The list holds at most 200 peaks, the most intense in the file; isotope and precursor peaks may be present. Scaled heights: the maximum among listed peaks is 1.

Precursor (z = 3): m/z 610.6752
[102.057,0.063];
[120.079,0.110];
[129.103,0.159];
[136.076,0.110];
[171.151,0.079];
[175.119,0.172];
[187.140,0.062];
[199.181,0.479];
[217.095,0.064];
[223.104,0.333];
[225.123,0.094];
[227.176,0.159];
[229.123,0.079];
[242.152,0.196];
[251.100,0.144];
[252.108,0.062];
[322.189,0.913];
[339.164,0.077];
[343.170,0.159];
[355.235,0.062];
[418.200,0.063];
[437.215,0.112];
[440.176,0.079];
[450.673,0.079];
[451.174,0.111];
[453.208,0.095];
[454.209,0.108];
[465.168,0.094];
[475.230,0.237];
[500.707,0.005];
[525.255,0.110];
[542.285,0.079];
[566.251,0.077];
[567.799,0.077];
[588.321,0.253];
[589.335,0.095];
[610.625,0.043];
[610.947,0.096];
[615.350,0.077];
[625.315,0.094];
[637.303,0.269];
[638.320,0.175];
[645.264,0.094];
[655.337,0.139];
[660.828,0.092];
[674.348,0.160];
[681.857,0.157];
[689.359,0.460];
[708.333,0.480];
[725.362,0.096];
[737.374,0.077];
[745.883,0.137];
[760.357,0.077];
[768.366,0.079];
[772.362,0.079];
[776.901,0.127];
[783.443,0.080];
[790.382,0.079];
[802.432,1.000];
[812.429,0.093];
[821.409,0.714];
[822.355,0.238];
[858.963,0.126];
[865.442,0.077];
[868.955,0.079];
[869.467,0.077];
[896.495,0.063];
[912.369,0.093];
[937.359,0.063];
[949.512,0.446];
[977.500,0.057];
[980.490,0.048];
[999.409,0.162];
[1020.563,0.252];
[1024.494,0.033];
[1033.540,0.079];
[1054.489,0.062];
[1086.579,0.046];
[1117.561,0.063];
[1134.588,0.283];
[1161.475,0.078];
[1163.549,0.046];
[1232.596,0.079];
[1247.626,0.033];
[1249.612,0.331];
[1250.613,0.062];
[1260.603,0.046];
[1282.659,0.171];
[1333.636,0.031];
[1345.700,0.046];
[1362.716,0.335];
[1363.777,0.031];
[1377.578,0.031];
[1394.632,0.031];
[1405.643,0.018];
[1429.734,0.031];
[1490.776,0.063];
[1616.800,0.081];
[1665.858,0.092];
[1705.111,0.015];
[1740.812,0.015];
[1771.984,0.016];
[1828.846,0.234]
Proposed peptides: {"IILQIDNAKLAAEDFR": "99%"}
Mods: none | Elemental formula: C82H136N22O25 | Mass error: -0.5 ppm | Bonds covered: 15 of 15 | Residues the ladder does not order: none
Fragment annotation: y1 at 175.119, y2 at 322.189, y3 at 437.215, y4 at 566.251, y5 at 637.303, y6 at 708.333, y7 at 821.409, y8 at 949.512, y9 at 1020.563, y10 at 1134.588, y10(2+) at 567.799, y11 at 1249.612, y11(2+) at 625.315, y12 at 1362.716, y12(2+) at 681.857, y13 at 1490.776, y13(2+) at 745.883, y14(2+) at 802.432, y15(2+) at 858.963, b2 at 227.176, y10-NH3 at 1117.561, y11-NH3 at 1232.596, y12-NH3 at 1345.700, y13-NH3(2+) at 737.374, a2 at 199.181, LQ internal at 242.152, ILQ internal at 355.235, E immonium at 102.057, F immonium at 120.079, y11 isotope at 1250.613

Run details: Material from Cyprinus carpio was analysed. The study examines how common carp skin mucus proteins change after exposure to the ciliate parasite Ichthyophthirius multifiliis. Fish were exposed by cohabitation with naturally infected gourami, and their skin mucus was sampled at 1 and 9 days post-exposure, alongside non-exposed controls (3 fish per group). The enzyme used for digestion was trypsin. MS used: TripleTOF 5600.